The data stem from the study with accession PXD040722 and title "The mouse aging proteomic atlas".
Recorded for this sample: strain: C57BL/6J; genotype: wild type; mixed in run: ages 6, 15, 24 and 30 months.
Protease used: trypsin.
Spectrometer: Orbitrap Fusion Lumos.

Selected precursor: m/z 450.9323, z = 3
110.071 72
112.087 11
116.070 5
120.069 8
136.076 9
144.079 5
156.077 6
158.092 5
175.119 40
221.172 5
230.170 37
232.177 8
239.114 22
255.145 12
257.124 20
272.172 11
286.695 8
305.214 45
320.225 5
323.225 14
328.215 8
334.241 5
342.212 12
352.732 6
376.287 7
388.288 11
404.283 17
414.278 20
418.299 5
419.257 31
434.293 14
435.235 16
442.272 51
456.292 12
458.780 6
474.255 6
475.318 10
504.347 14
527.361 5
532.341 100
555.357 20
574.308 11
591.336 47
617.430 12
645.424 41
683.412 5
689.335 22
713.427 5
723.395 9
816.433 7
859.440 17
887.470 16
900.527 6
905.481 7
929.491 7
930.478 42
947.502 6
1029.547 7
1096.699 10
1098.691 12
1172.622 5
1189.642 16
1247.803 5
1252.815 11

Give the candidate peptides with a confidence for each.
[TMTpro]-VAGIDRYPR
Certainty: 0.99

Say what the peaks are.
imm R-NH3 112.087
imm Y 136.076
y1-NH3 158.092
y1 175.119
y2-NH3 255.145
y2 272.172
intact tag 305.214
a1 376.287
b1 404.283
y3 435.235
b6++ 458.780
y8++ 474.255
b2 475.318
a3 504.347
b3 532.341
y4-NH3 574.308
y4 591.336
a4 617.430
b4 645.424
y5-NH3 689.335
y7-NH3 859.440
y8-H2O 929.491
y8-NH3 930.478
y8 947.502

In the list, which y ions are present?
y1, y2, y3, y4 and y8.

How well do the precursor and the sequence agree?
The calculated m/z is 450.9320, so the error is +0.8 ppm.

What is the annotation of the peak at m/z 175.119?
The peak at m/z 175.119 comes from y1, that is, the last residue (R), charge 1+.